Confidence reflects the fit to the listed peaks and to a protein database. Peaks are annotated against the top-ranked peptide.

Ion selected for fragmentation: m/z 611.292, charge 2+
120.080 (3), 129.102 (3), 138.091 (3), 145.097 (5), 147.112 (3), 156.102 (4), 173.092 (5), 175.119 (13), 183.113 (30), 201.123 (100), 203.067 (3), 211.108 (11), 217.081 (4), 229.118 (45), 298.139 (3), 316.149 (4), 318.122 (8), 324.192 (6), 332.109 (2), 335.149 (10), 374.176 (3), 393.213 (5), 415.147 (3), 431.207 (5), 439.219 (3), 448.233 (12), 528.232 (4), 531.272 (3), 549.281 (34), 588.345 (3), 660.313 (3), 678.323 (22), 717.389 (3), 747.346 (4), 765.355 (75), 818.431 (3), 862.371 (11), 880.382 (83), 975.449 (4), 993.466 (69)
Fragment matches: 175.119 = y(1); 335.149 = y(2); 448.233 = y(3); 549.281 = y(4); 678.323 = y(5); 765.355 = y(6); 880.382 = y(7); 993.466 = y(8); 229.118 = b(2); 318.122 = y(2)-NH3; 431.207 = y(3)-NH3; 531.272 = y(4)-H2O; 660.313 = y(5)-H2O; 747.346 = y(6)-H2O; 374.176 = y(6)-H2O^2+; 862.371 = y(7)-H2O; 975.449 = y(8)-H2O; 211.108 = b(2)-H2O; 324.192 = b(3)-H2O; 439.219 = b(4)-H2O; 201.123 = a(2); 203.067 = DS internal; 217.081 = SE internal; 298.139 = LDS-H2O internal; 316.149 = LDS internal; 332.109 = DSE internal
Candidate sequences:
- EVLDSETLC(cam)R, 99%
Chemical formula: C49H84N14O20S
Monoisotopic mass: 1220.5707 Da
Backbone bonds with an ion: 8 of 9
Taxon: Homo sapiens
Neutral mass: 1220.569 Da

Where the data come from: This one is from Homo sapiens. Sample details: clinical group: histologically normal; time: adult; material: testis; extract: basic reversed-phase peptide fractionation; method: basic reversed-phase fractionation, LTQ Orbitrap Elite; fraction: 18. Digestion was done with trypsin. The spectra were recorded with HCD fragmentation.